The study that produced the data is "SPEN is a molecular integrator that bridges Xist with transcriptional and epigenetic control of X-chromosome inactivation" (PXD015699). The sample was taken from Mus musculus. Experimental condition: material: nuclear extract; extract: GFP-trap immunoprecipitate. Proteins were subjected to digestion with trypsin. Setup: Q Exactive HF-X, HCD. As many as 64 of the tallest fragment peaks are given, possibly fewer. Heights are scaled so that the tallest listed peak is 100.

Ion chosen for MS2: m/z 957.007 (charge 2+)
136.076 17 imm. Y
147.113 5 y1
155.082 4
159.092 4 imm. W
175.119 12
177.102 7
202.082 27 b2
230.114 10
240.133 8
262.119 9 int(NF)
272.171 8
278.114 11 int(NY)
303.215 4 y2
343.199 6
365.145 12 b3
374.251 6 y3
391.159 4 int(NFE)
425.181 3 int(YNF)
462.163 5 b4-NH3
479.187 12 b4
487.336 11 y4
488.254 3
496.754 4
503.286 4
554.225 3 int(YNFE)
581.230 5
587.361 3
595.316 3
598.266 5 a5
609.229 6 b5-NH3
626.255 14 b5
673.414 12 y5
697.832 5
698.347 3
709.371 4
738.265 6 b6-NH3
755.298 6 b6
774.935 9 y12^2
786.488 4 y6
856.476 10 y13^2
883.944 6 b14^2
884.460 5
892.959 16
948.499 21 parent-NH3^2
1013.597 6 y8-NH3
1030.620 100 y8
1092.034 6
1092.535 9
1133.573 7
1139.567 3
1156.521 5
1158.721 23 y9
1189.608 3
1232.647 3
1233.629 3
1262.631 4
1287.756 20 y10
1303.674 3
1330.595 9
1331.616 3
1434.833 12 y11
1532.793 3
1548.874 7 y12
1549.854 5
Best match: SNYNFEKPFLWLARK
How sure: confident
Modified residues: none
Formula: C92H133N23O22
Calculated mass: 1911.9996 Da
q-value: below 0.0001
Taxon: Mus musculus
Stretches of unproven order: S1-N2, P8-F9